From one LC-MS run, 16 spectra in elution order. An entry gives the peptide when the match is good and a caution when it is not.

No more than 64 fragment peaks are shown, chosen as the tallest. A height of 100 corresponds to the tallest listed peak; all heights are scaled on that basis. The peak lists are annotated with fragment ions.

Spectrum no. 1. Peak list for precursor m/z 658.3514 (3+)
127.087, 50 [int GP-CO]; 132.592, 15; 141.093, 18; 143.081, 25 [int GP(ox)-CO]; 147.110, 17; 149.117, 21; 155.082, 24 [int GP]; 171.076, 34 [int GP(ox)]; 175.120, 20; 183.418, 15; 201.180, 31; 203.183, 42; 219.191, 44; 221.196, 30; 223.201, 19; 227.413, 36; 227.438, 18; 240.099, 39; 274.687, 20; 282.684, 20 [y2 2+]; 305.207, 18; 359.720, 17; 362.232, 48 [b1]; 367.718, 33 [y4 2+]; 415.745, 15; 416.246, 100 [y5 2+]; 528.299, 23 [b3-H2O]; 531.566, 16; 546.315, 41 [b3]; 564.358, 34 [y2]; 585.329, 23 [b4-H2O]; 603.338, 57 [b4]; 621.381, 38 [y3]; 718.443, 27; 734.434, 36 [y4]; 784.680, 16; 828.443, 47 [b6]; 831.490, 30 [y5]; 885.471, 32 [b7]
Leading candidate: (itraq8)-GPSGPQGP(ox)SGPP(ox)GP(ox)K(itraq8) (more likely than not, 70%)

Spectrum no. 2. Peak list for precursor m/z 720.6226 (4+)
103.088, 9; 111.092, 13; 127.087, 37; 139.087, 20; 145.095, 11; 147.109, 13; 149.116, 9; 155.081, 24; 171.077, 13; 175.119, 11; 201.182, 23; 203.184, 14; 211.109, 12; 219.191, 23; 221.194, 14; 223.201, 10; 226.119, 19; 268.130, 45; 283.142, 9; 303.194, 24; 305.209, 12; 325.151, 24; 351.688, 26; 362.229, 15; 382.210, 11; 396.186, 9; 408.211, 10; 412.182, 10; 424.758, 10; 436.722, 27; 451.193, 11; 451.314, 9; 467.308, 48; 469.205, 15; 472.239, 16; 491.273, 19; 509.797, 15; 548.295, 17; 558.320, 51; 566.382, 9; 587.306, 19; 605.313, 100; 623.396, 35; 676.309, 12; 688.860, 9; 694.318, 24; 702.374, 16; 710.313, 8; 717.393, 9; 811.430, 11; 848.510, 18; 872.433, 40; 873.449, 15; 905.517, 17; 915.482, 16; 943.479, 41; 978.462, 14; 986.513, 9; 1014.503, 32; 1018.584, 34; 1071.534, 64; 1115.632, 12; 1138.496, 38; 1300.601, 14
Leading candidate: no peptide assigned

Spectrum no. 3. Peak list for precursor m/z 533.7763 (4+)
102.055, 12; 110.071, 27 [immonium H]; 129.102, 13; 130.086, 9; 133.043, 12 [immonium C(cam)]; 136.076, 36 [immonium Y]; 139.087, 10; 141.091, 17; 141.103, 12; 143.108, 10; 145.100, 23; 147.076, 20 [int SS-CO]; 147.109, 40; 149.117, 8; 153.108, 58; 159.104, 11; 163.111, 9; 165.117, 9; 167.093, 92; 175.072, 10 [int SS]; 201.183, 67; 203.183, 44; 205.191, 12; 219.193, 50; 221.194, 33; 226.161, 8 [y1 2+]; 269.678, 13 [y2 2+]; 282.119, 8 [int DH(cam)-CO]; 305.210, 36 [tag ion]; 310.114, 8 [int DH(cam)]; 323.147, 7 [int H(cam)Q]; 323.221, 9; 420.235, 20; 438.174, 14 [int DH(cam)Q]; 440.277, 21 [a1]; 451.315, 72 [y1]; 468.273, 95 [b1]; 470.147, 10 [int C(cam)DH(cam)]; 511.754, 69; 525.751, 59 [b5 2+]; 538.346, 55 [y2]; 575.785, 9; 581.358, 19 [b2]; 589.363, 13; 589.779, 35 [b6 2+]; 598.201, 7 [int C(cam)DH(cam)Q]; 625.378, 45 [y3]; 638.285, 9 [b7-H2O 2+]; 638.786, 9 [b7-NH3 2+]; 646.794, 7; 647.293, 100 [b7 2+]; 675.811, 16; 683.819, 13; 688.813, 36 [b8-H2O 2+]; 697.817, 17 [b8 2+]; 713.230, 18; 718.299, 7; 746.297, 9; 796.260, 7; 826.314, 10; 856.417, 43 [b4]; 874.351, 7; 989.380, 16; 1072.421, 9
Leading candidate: (itraq8)-YIC(cam)DH(cam)QDTLSSK(itraq8) (more likely than not, 70%)

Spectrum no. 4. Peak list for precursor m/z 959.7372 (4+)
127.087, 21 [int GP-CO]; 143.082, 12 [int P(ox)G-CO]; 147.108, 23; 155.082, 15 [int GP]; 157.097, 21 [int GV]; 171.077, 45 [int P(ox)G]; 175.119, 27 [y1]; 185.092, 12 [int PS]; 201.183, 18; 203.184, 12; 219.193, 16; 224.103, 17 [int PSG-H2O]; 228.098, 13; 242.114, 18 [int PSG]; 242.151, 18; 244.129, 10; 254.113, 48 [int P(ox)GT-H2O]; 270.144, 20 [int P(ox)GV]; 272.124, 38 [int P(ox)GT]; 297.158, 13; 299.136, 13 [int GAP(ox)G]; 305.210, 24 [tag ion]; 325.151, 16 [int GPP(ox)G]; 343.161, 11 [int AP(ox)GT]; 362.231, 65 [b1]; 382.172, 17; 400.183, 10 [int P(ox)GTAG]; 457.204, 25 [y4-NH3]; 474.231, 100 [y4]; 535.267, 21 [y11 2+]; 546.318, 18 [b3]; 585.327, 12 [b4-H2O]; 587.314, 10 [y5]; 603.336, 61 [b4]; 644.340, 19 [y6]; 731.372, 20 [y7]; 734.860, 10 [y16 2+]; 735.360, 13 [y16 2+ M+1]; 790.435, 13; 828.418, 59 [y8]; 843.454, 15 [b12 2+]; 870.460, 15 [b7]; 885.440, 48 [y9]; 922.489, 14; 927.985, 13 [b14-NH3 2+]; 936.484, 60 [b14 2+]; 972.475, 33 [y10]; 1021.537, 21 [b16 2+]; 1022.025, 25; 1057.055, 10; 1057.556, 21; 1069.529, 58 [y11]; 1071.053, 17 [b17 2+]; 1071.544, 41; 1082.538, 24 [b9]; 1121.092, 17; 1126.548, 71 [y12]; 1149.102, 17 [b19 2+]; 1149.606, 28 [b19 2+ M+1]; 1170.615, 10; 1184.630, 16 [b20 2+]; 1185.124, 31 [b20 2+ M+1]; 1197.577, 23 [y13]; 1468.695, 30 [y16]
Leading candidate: (itraq8)-GPSGPP(ox)GPDGNK(itraq8)GEP(ox)GVVGAP(ox)GTAGPSGPSGLP(ox)GER (more likely than not, 70%)

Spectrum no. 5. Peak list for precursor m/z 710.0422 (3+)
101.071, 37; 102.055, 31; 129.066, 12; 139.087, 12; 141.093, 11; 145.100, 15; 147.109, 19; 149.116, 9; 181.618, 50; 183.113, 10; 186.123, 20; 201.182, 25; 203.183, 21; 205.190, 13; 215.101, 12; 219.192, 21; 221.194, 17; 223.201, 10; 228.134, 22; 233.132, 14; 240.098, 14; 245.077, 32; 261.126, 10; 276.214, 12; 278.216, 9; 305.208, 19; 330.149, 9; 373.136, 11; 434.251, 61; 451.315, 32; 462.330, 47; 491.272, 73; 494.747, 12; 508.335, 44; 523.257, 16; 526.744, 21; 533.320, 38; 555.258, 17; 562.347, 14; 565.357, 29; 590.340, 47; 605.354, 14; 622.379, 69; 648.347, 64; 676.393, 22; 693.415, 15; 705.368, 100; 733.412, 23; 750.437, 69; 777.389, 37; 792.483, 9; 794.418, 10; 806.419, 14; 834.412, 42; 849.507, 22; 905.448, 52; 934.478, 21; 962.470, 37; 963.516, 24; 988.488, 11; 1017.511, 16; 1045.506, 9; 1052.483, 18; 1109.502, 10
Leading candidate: no peptide assigned

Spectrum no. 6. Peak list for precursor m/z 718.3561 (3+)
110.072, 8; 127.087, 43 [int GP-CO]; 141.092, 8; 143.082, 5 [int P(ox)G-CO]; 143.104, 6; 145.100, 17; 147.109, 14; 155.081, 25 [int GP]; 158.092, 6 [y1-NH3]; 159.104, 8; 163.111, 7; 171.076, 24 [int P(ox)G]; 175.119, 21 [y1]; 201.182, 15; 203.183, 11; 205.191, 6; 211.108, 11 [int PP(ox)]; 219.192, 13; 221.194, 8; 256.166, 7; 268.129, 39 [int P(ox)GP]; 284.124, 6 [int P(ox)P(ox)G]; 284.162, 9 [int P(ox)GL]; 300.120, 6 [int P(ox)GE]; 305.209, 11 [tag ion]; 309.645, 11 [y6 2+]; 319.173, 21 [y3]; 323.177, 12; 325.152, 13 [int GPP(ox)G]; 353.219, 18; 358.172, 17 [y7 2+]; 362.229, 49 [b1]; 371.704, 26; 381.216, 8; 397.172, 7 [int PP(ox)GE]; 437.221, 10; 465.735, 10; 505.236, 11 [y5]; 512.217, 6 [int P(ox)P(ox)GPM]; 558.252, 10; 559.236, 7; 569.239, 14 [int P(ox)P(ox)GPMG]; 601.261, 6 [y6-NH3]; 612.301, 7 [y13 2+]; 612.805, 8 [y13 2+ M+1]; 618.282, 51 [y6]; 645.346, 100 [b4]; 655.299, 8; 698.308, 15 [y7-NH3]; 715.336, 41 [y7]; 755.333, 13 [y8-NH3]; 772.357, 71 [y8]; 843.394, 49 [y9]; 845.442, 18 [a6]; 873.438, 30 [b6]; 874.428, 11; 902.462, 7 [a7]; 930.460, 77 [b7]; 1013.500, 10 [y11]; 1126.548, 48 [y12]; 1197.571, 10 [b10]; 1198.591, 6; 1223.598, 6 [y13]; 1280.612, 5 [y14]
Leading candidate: (itraq8)-GP(ox)P(ox)GPMGPP(ox)GLAGPP(ox)GESGR (more likely than not, 75%)

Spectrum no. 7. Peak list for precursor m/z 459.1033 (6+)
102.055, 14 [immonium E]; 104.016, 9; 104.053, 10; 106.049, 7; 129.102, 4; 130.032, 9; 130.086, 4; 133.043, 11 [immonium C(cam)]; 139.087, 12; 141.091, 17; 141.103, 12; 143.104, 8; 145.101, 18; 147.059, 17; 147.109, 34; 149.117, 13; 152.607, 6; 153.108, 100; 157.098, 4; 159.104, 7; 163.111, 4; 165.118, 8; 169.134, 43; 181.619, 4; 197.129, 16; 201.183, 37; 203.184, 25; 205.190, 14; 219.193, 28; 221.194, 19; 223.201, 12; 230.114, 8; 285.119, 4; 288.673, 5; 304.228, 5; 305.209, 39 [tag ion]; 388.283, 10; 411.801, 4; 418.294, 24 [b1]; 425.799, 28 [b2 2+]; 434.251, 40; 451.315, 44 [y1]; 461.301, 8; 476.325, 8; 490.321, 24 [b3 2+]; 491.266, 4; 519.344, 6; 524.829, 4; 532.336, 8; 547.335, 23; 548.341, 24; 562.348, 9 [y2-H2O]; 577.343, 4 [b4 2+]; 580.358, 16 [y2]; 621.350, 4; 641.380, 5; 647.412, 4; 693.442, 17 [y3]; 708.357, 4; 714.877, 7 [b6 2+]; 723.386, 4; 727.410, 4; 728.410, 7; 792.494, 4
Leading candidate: (itraq8)-LK(itraq8)EC(pam)C(cam)DK(itraq8)PVLEK(itraq8) (about even, 60%) or (itraq8)-LK(itraq8)EC(cam)C(cam)DK(itraq8)PLLEK(itraq8) (less likely, 30%)

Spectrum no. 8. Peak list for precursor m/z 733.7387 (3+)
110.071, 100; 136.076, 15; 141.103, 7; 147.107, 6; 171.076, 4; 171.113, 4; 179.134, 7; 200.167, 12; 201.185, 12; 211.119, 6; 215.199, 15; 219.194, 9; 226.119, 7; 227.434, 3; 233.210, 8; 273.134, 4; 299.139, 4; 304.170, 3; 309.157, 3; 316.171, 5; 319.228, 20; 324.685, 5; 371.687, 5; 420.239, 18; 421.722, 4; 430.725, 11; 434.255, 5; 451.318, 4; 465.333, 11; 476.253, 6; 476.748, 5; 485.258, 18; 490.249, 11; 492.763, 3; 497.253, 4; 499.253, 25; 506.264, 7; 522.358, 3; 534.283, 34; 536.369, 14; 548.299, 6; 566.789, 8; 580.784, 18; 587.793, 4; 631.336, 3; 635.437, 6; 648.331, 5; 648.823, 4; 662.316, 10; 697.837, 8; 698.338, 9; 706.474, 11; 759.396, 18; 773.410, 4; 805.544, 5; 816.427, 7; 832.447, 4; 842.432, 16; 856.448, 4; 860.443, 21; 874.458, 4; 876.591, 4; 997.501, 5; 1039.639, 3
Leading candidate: no reliable match

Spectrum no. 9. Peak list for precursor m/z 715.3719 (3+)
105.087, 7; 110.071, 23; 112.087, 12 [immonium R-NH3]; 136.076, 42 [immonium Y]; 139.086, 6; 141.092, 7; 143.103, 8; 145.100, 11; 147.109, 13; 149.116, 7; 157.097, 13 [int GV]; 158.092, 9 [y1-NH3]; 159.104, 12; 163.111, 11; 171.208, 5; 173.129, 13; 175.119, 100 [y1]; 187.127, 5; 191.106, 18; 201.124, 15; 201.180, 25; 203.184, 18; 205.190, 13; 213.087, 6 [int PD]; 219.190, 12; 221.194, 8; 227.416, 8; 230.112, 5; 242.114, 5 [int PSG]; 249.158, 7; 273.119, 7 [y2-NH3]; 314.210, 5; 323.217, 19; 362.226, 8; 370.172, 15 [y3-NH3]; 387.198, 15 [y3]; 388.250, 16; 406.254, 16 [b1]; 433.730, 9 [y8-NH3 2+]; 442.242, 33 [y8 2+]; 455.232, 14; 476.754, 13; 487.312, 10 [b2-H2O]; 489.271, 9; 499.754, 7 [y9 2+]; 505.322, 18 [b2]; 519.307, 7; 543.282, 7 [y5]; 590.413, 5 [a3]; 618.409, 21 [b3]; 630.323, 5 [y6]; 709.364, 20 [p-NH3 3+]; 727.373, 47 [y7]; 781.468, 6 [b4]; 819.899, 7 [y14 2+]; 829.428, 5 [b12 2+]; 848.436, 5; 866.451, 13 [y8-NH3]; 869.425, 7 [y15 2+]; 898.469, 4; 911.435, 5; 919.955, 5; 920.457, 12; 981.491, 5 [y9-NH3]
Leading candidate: (itraq8)-TVIYYNSN(deam)RPSGVPDR via the M+1 peak (highly likely, 85%)
Formula: C87[13C]7H147N26[15N]O30 | Monoisotopic mass: 2142.1012 Da | Species: Capra hircus

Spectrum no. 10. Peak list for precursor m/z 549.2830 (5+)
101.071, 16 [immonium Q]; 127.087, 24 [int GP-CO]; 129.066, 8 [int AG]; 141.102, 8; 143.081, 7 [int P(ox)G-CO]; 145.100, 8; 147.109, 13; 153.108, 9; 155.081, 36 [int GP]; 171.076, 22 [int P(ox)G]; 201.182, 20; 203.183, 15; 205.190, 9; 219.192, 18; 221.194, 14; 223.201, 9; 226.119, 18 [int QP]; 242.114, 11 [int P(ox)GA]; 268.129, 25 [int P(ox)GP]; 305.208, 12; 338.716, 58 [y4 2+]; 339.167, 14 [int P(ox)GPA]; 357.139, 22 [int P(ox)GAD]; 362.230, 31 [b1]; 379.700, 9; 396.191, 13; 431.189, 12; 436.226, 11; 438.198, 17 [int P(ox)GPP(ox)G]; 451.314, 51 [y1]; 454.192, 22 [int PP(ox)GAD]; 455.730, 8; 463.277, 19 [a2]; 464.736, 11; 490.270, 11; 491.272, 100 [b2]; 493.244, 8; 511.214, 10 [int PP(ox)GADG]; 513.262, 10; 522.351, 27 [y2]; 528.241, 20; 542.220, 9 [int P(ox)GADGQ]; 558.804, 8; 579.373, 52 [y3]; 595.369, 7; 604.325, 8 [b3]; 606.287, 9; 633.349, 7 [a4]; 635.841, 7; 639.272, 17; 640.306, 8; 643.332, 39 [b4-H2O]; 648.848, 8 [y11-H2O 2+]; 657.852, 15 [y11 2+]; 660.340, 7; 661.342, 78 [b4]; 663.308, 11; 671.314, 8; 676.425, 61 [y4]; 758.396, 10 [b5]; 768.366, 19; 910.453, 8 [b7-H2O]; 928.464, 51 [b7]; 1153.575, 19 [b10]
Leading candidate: (itraq8)-GEP(ox)GPP(ox)GPAGFAGPP(ox)GADGQPGAK(itraq8) (more likely than not, 70%)

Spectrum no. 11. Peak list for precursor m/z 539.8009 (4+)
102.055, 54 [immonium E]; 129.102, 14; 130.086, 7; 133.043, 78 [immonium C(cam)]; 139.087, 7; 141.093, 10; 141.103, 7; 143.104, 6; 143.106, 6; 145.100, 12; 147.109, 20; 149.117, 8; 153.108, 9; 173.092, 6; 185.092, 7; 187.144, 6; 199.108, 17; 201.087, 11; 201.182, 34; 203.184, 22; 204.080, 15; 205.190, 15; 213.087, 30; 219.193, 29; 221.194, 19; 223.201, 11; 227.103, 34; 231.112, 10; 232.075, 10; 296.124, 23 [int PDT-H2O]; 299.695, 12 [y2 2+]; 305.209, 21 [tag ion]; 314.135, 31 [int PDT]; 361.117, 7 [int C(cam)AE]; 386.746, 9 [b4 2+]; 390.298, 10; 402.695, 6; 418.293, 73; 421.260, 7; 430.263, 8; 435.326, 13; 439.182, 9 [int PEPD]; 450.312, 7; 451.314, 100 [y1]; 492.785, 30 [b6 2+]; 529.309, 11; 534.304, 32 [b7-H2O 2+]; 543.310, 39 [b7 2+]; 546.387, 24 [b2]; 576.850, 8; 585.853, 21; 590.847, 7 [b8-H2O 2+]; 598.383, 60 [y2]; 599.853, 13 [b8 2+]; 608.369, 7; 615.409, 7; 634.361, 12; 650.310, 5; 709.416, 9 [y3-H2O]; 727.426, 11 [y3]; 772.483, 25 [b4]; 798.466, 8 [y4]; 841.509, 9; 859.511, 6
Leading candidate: LK(itraq8)PEPDTLC(cam)AEFK(itraq8) (almost certain, 99%)
Formula: C83[13C]14H158N22[15N]2O28S | Monoisotopic mass: 2155.1809 Da

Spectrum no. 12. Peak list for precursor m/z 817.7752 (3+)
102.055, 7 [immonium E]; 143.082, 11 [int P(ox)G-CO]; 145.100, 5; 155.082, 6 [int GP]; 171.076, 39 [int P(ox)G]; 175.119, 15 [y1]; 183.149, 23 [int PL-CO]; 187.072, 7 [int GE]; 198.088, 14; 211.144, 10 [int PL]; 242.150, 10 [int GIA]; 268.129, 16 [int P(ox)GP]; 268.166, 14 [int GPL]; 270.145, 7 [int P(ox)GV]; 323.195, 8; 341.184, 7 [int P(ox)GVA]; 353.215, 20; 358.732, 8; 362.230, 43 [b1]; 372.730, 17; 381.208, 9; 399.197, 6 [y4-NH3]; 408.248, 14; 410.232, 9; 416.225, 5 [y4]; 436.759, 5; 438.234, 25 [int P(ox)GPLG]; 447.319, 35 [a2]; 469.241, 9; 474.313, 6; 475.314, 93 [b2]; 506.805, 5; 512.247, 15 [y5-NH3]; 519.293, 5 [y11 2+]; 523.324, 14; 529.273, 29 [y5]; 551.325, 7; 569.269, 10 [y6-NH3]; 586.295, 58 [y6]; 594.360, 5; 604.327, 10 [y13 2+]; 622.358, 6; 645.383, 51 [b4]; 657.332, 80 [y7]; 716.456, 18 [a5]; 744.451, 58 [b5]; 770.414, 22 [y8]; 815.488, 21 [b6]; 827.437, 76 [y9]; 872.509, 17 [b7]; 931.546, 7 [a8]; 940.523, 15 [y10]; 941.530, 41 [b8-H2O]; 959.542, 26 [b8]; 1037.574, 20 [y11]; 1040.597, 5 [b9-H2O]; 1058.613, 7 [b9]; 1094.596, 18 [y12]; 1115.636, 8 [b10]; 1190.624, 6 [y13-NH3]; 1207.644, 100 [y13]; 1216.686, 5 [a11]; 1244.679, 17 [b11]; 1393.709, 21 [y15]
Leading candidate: (itraq8)-GLP(ox)GVAGSVGEP(ox)GPLGIAGP(ox)P(ox)GAR (more likely than not, 75%)

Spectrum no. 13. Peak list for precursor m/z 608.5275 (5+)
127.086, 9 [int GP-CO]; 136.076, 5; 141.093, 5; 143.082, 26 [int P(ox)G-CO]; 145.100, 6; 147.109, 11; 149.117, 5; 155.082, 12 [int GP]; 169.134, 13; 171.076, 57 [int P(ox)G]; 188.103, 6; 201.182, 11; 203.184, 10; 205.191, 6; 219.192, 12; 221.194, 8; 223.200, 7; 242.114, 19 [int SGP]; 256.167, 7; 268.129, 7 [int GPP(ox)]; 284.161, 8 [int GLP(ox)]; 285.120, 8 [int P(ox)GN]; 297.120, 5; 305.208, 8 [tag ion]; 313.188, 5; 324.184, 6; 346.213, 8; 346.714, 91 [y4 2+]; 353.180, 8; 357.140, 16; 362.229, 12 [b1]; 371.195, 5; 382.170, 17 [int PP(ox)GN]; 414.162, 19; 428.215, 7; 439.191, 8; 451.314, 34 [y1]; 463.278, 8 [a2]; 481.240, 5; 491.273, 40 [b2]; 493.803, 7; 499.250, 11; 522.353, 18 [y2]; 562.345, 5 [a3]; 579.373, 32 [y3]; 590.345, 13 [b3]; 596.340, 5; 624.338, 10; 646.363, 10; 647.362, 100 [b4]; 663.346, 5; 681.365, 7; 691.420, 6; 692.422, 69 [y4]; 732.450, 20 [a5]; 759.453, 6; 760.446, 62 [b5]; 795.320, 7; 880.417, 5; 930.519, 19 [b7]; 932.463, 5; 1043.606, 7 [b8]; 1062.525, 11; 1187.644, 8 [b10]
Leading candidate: (itraq8)-GEVGLP(ox)GLSGPVGPP(ox)GNP(ox)GANGLP(ox)GAK(itraq8) (less likely, 30%)

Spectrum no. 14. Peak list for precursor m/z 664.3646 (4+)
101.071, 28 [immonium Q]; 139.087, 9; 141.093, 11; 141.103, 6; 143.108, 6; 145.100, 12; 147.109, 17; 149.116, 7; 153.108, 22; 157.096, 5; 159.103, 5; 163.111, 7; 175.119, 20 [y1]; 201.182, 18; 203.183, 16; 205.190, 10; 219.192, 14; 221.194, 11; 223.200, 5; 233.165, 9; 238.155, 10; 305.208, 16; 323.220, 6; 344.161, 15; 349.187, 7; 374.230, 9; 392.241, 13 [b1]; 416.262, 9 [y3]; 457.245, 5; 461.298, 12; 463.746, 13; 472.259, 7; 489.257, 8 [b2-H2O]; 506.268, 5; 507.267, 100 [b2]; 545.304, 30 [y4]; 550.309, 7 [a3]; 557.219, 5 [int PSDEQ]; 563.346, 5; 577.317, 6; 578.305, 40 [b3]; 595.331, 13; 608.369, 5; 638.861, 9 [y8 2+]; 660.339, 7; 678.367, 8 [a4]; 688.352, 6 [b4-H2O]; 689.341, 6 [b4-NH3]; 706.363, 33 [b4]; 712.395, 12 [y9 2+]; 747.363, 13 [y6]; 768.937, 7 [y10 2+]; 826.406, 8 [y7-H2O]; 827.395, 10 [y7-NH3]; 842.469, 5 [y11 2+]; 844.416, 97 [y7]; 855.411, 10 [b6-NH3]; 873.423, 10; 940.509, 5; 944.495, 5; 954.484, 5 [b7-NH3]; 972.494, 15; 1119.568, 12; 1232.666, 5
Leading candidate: (itraq8)-SDAQPS(-h2o)VFLFK(itraq8)PSDEQLR (highly likely, 85%)
Formula: C106[13C]14H188N30[15N]2O35 | Monoisotopic mass: 2653.4325 Da | Species: Capra hircus

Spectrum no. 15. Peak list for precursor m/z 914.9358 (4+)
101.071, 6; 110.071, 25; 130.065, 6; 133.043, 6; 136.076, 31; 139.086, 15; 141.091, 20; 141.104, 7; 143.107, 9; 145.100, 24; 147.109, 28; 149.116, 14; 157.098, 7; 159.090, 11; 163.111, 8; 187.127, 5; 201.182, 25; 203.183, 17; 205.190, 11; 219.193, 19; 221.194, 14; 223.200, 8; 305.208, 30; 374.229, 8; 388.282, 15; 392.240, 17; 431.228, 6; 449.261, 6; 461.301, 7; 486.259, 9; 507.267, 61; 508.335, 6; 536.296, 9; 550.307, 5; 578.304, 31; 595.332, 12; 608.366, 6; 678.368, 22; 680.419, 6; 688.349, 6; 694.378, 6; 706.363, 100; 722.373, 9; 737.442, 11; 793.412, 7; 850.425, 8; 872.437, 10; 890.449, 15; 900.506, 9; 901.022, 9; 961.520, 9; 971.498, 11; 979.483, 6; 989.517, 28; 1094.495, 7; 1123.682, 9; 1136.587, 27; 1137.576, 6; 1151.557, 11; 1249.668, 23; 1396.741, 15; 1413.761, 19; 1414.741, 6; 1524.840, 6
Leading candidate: no peptide assigned

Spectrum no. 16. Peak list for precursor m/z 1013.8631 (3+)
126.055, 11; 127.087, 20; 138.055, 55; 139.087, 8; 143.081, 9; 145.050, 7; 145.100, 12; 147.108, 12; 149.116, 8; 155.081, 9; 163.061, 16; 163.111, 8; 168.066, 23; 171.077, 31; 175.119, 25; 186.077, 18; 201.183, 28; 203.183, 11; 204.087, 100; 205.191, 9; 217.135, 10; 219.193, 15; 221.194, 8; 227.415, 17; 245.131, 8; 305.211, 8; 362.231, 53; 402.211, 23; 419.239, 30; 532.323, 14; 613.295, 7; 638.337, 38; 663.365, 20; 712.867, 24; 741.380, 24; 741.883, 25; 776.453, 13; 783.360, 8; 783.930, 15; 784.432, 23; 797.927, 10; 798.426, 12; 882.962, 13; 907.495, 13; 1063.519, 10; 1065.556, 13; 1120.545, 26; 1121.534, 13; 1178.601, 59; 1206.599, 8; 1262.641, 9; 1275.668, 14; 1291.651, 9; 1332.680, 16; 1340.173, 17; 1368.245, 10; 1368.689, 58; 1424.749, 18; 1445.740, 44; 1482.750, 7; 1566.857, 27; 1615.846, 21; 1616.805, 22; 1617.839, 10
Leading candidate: unidentified

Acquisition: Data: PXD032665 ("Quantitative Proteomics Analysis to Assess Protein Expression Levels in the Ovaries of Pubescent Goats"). Sample: Capra hircus. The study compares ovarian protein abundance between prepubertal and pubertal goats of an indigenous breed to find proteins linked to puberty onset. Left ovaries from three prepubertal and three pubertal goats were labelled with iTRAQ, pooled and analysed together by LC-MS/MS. Sample details: strain: Anhui white goat; material: ovary; itraq mix: prepubertal and pubertal ovaries. enzyme=trypsin. Acquired on Q Exactive HF.